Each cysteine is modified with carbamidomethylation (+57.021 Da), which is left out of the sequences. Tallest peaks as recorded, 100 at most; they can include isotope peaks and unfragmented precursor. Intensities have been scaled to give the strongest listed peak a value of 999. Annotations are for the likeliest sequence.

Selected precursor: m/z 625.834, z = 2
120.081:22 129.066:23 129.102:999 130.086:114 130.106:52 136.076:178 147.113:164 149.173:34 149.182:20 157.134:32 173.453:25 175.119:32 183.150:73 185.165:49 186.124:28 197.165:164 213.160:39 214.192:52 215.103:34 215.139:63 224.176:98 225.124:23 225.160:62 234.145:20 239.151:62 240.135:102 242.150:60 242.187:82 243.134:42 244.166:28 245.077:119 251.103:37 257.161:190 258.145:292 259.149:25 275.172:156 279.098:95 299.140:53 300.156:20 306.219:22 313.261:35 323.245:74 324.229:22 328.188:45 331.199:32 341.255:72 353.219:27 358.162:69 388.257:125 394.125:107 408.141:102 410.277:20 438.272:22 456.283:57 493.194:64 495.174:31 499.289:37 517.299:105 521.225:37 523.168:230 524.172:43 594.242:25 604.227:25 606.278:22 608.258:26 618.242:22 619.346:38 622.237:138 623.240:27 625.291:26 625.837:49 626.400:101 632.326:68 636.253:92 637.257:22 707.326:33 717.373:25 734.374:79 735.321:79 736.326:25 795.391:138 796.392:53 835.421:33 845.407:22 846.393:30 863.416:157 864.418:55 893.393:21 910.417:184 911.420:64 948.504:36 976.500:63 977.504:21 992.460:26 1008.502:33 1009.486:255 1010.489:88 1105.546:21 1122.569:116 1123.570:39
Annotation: 147.113 y1 +K, 275.172 y2 +Q, 388.257 y3 +I, 517.299 y4 +E, 632.326 y5 +D, 795.391 y6 +Y, 910.417 y7 +D, 1009.486 y8 +V, 1122.569 y9 +L, 242.187 b2 +KL, 341.255 b3 +V, 456.283 b4 +D, 619.346 b5 +Y, 734.374 b6 +D, 863.416 b7 +E, 976.500 b8 +I, 129.102 y1-H2O, 130.086 y1-NH3, 257.161 y2-H2O, 258.145 y2-NH3, 499.289 y4-H2O, 893.393 y7-NH3, 992.460 y8-NH3, 1105.546 y9-NH3, 224.176 b2-H2O, 225.160 b2-NH3, 323.245 b3-H2O, 324.229 b3-NH3, 438.272 b4-H2O, 845.407 b7-H2O, 846.393 b7-NH3, 214.192 a2, 313.261 a3, 835.421 a7, 948.504 a8, 625.837 precursor²⁺, 185.165 internal LV-CO, 213.160 internal LV, 215.103 internal VD, 215.139 internal EI-CO, 225.124 internal EI-H2O, 242.150 internal IQ, 243.134 internal EI, 245.077 internal DE, 251.103 internal DY-CO, 279.098 internal DY, 328.188 internal LVD, 358.162 internal DEI, 394.125 internal DYD, 408.141 internal YDE, 493.194 internal VDYD, 521.225 internal YDEI, 523.168 internal DYDE, 136.076 imm Y, 130.106 y1-H2O isotope, 259.149 y2-NH3 isotope, 524.172 internal DYDE isotope, 796.392 y6 isotope, 864.418 b7 isotope, 911.420 y7 isotope, 977.504 b8 isotope, 1010.489 y8 isotope, 1123.570 y9 isotope
Assignment: KLVDYDEIQK (confidence 0.99)
Calculated mass: 1249.6554 Da | Intensity explained: 79% | Backbone bonds with an ion: 9 of 9 | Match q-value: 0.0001 | Species: Fusobacterium nucleatum | Precursor neutral mass: 1249.653 Da | Stretches of unproven order: none

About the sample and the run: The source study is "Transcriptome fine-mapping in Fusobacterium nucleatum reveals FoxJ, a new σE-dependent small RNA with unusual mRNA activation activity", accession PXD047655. The sample was obtained from Fusobacterium nucleatum subsp. nucleatum ATCC 23726. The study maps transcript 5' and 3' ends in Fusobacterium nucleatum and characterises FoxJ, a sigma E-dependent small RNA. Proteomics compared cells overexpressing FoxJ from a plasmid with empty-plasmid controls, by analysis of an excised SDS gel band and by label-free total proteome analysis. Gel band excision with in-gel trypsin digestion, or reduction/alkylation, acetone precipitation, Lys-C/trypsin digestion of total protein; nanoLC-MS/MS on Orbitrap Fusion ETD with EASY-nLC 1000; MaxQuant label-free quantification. Recorded for this sample: strain: ATCC 23726; material: cells; genome: NZ_CP028109.1. Protease: trypsin. Note that the data were acquired on Orbitrap Fusion with HCD fragmentation.